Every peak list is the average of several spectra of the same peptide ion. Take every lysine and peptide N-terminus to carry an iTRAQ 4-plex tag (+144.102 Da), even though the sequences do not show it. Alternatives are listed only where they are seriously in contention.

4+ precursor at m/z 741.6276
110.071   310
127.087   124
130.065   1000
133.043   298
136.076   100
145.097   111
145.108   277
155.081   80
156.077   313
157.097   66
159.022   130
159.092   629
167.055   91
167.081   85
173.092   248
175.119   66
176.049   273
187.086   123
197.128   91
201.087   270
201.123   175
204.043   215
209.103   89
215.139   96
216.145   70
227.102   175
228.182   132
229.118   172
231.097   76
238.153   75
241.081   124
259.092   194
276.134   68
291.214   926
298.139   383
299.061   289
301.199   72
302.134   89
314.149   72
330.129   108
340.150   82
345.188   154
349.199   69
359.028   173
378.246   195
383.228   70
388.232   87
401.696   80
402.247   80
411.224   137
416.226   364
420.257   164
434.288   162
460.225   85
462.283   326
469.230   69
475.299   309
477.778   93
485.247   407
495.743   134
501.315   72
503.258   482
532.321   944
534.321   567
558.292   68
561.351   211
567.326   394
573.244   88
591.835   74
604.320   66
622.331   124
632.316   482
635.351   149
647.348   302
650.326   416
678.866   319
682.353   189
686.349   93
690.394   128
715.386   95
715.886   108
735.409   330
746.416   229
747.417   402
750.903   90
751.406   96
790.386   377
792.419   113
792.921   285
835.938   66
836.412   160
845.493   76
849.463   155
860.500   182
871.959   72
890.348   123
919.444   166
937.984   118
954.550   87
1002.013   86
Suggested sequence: AEASFWTAEEIDLSSDLKDFEK
Reliability: confident, 99%
Modifications: only the fixed ones
Chemical formula: C125[13C]9H203N28[15N]3O44
Calculated monoisotopic mass: 2962.4813 Da
Order not fixed by the main ion series: T7-E10
Peak labels: 145.108 = cleaved tag; 159.092 = immonium W; 216.145 = b1; 291.214 = y1; 302.134 = int. TAE; 330.129 = int. AEE; 345.188 = b2; 388.232 = a3; 402.247 = y2-H2O; 416.226 = b3; 420.257 = y2; 477.778 = y5^2; 485.247 = b4-H2O; 501.315 = int. DLK; 503.258 = b4; 534.321 = y6^2; 567.326 = y3; 591.835 = y7^2; 622.331 = a5; 632.316 = b5-H2O; 635.351 = y8^2; 650.326 = b5; 678.866 = y9^2; 682.353 = y4; 735.409 = y10^2; 792.921 = y11^2; 836.412 = b6; 849.463 = y12^2; 919.444 = b7-H2O; 954.550 = y5

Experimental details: Sample organism: Plasmodium falciparum. The method of fragmentation was HCD.